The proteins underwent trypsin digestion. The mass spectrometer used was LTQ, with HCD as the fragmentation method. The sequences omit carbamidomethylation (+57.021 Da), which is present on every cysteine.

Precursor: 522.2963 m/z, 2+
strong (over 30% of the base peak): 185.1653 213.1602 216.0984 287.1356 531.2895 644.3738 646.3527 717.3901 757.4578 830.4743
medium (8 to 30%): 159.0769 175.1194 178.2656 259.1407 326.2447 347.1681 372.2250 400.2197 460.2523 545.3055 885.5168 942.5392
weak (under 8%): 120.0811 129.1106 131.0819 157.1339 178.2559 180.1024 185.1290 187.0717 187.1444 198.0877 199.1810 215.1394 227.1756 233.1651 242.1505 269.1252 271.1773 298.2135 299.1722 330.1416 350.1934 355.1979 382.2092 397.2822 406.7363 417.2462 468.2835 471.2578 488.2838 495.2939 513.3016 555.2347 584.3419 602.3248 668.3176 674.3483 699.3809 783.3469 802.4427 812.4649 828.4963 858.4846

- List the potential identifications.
  #1 TGGAIIAIGDR (confident)

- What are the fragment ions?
  131.0819 a2 | 157.1339 AI-CO internal | 159.0769 b2 | 175.1194 y1 | 185.1290 AI internal | 198.0877 b3-H2O | 199.1810 II-CO internal | 216.0984 b3 | 227.1756 II internal | 242.1505 GAI internal | 259.1407 a4 | 269.1252 b4-H2O | 287.1356 b4 | 298.2135 AII internal | 299.1722 GGAI internal | 330.1416 y3-NH3 | 347.1681 y3 | 372.2250 a5 | 382.2092 b5-H2O | 400.2197 b5 | 460.2523 y4 | 495.2939 b6-H2O | 513.3016 b6 | 531.2895 y5 | 584.3419 b7 | 644.3738 y6 | 757.4578 y7 | 828.4963 y8 | 885.5168 y9 | 942.5392 y10

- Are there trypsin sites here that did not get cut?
  None present.

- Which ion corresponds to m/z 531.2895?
  Peak at m/z 531.2895, assigned y5: the last 5 residues (AIGDR), charge 1+.

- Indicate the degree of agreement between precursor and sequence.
  The theoretical m/z is 522.2958, which gives an error of +0.9 ppm.